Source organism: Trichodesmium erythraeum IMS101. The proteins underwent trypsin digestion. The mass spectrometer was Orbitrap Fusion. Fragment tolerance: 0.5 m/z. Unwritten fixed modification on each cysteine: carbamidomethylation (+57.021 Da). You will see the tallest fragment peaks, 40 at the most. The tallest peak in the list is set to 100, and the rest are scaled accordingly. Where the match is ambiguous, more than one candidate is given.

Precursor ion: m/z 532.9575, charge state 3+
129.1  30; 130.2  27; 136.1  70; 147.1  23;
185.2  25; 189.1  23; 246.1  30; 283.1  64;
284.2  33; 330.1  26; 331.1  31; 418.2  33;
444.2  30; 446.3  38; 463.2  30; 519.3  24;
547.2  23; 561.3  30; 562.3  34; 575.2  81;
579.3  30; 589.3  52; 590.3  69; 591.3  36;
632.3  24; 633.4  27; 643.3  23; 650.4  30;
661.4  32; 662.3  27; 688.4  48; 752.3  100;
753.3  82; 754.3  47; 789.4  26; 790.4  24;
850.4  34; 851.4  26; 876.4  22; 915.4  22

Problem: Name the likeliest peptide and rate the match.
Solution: QHTLVAASTLEAEVK - almost certain, 99%

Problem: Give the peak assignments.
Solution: {"147.1": "y1", "246.1": "y2", "446.3": "y4", "575.2": "y5", "688.4": "y6", "789.4": "y7", "876.4": "y8", "579.3": "b5", "650.4": "b6", "129.1": "y1-H2O", "463.2": "b4-NH3", "561.3": "b5-H2O", "562.3": "b5-NH3", "632.3": "b6-H2O", "633.4": "b6-NH3"}

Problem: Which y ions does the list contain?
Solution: y1, y2, y4, y5, y6, y7 and y8.

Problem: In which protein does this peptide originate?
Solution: Large ribosomal subunit protein uL18 (rplR, Q110C2), residues 48 to 62.